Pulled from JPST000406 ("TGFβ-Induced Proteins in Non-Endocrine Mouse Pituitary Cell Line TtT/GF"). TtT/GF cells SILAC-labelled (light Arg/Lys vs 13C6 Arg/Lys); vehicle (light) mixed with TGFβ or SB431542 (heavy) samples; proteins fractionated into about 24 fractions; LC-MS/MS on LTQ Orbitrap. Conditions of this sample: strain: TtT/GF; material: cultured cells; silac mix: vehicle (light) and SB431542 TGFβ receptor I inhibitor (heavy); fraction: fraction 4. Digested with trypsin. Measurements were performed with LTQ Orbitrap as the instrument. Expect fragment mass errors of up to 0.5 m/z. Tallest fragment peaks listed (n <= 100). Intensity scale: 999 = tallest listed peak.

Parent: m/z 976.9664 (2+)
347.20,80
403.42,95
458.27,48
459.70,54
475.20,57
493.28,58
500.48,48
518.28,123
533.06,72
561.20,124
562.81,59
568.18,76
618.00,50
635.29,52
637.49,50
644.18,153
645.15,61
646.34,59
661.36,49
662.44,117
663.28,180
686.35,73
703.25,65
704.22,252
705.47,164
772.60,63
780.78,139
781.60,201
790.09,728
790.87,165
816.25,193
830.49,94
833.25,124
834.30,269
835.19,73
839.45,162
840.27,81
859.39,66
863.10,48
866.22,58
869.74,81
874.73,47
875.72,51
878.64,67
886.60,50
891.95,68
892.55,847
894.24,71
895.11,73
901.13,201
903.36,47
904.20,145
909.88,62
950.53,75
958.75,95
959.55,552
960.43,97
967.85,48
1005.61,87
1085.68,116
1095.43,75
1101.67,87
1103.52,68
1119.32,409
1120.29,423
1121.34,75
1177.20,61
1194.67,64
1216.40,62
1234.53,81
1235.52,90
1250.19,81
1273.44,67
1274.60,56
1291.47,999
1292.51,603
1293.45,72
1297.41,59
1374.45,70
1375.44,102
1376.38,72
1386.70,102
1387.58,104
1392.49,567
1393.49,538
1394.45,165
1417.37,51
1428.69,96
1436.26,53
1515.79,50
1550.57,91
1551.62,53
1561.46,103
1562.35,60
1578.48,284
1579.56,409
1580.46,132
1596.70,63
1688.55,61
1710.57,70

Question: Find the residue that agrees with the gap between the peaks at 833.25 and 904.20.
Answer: The observed gap, 70.95, agrees with the residue mass of alanine (A), 71.04.

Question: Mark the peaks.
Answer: y4 at 518.28 | a5 at 533.06 | b5 at 561.20 | b6-H2O at 644.18 | b6-H2O+i at 645.15 | y5-H2O at 686.35 | y5 at 704.22 | y13-H2O(2+) at 780.78 | y13(2+) at 790.09 | b8-H2O or y6-NH3 at 816.25 | y6 at 833.25 | b8 at 834.30 | b8+i at 835.19 | y14(2+) at 839.45 | y15(2+) at 874.73 | y16(2+) at 903.36 | y7 at 904.20 | prec-H2O(2+) at 967.85 | y9 at 1119.32 | b11 at 1120.29 | b11+i at 1121.34 | y10-H2O at 1216.40 | y10 at 1234.53 | y11-H2O at 1273.44 | y11-H2O+i at 1274.60 | y11 at 1291.47 | y11+i at 1292.51 | y12-H2O at 1374.45 | y12-NH3 at 1375.44 | y12-NH3+i at 1376.38 | y12 at 1392.49 | y12+i at 1393.49 | b13-H2O at 1417.37 | b14 at 1550.57 | b14+i at 1551.62 | y13-NH3 at 1561.46 | y13-NH3+i at 1562.35 | y13 at 1578.48

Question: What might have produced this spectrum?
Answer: FGAVWTGDNTAEWDHLK[Label:13C(6)]
Probability correct: 0.99

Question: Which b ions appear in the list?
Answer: b5, b8, b11 and b14.

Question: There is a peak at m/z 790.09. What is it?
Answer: At m/z 790.09: y13(2+), corresponding to the last 13 residues (WTGDNTAEWDHLK), charge 2+.

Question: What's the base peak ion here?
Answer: Ion y11 is the peak at m/z 1291.47: the last 11 residues (GDNTAEWDHLK), charge 1+.